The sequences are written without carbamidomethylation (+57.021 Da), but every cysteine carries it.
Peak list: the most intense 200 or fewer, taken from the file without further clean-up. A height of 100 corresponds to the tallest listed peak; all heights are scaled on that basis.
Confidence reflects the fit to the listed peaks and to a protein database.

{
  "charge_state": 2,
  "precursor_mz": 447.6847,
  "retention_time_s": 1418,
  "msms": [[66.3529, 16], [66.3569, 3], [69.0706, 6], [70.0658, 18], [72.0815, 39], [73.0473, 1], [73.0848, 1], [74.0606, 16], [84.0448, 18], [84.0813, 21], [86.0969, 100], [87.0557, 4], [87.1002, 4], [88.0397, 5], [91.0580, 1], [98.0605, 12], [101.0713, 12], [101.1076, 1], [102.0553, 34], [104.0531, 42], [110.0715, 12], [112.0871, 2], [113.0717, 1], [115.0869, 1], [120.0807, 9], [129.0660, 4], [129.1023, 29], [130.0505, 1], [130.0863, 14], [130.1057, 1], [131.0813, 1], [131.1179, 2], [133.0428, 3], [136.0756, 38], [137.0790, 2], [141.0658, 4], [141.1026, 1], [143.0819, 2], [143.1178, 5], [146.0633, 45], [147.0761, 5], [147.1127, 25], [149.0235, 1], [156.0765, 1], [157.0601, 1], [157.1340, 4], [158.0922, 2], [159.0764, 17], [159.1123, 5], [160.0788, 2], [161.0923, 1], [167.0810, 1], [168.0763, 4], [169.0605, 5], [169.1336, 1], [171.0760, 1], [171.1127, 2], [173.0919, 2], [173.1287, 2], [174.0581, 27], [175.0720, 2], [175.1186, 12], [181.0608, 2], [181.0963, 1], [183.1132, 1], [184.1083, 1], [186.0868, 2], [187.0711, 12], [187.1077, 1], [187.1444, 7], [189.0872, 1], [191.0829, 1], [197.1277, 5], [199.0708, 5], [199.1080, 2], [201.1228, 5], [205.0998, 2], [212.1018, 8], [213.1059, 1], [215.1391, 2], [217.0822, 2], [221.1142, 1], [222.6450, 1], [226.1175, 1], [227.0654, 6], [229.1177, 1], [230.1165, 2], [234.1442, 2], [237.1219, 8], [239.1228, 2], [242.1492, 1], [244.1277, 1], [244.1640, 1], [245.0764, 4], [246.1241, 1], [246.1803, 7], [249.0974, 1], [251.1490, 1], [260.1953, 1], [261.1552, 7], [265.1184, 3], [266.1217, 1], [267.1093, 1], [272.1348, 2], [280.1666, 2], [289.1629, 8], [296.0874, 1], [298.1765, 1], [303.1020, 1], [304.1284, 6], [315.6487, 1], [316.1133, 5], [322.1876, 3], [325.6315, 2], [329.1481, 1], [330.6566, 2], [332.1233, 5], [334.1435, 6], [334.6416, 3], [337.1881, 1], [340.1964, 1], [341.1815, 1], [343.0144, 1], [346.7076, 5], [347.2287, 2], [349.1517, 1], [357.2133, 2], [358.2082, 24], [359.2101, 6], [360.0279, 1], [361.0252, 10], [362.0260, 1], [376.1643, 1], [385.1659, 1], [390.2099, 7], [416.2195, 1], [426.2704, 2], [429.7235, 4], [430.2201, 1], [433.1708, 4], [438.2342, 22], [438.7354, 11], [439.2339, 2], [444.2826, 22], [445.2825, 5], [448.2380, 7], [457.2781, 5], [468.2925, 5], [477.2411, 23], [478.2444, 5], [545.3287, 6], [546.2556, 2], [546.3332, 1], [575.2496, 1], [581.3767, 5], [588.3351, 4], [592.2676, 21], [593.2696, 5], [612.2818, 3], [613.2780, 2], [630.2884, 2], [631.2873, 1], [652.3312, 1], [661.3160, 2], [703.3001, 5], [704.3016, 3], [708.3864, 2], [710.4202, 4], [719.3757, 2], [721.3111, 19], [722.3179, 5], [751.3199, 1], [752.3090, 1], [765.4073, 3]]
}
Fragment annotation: 175.1186 [y1+ +R], 289.1629 [y2+ +N], 390.2099 [y3+ +T], 477.2411 [y4+ +S], 239.1228 [y4++], 592.2676 [y5+ +D], 721.3111 [y6+ +E], 174.0581 [b1+ +[Acetyl]-M], 303.1020 [b2+ +E], 158.0922 [y1-NH3+], 272.1348 [y2-NH3+], 230.1165 [y4-H2O++], 703.3001 [y6-H2O+], 146.0633 [a1+], 74.0606 [immonium T], 84.0448 [immonium E-H2O], 87.0557 [immonium N], 88.0397 [immonium D], 102.0553 [immonium E], 104.0531 [immonium M], 112.0871 [immonium R-NH3], 478.2444 [y4+ iso1], 593.2696 [y5+ iso1], 704.3016 [y6-H2O+ iso1], 722.3179 [y6+ iso1]
First choice: [Acetyl]-MEDSTNR
Match confidence: secure, 99%
Competing matches: none found
Calculated monoisotopic mass: 893.3549 Da
Explained intensity: 28%
Bonds covered: 6 of 6
Order taken from the database: none
Likely co-fragmented peptide: QGYTPTVK [z=2] - 147.1127 [y1+], 186.0868 [b2+], 246.1803 [y2+], 347.2287 [y3+], 349.1517 [b3+], 444.2826 [y4+], 545.3287 [y5+]

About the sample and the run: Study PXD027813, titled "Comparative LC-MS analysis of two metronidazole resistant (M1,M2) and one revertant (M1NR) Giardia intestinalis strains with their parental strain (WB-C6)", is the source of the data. Source species: Giardia lamblia ATCC 50803. Proteomic comparison of two UV-mutagenesis-derived, in vitro selected metronidazole-resistant Giardia intestinalis lines (M1, M2) and a spontaneous sensitive revertant (M1NR) with their parental line WB-C6, to find changes underlying metronidazole resistance. Four replicates per line were grown without metronidazole; M1 was also grown with 20 µM metronidazole. The sample: material: trophozoite cells; medium: TYI-S-33; strain: WB-C6; genotype: parental, metronidazole sensitive. Enzyme: trypsin. Peptides were fragmented with HCD and the spectra were recorded on Q Exactive Plus.